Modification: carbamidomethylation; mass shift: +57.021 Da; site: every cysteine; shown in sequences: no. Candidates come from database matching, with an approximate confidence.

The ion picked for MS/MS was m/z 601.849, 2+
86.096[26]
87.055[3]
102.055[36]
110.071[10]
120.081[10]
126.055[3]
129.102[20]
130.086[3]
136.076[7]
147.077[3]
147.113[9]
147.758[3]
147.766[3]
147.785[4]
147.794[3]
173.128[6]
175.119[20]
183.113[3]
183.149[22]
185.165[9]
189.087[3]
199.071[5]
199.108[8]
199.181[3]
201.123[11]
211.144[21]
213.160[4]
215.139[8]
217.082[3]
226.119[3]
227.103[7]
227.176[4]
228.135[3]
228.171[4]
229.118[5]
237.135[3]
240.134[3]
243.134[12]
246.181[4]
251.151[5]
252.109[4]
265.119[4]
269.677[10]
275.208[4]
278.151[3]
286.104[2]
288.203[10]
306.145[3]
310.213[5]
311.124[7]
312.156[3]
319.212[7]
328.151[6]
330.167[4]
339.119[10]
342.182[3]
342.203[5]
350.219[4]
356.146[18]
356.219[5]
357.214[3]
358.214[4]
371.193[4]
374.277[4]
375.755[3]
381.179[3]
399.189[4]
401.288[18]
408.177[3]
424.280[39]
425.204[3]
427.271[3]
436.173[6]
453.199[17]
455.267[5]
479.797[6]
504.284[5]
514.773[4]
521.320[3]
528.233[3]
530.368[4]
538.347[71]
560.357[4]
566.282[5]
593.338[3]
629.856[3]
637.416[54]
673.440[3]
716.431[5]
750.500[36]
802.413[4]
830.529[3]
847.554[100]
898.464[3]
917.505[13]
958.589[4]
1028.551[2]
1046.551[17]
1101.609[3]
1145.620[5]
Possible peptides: {"(ac)-SKRNHHLLR": 0.98}
Chemical formula: C51H87N21O13
Calculated monoisotopic mass: 1201.6792 Da
Intensity explained: 24%
Precursor neutral mass: 1201.683 Da
Ions assigned: 86.096 -> immonium L/I | 87.055 -> immonium N | 102.055 -> a1 | 110.071 -> immonium H | 175.119 -> y1 | 240.134 -> b2-H2O | 269.677 -> y4++ | 288.203 -> y2 | 401.288 -> y3 | 521.320 -> y4-NH3 | 538.347 -> y4 | 593.338 -> parent-NH3++ | 802.413 -> b6 | 898.464 -> b7-NH3

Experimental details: Sample origin: Borreliella burgdorferi. Sample details: run type: fraction series; strain: B31-5A4; extract: total proteome, high pH reversed-phase fractionation; fraction: fraction 9.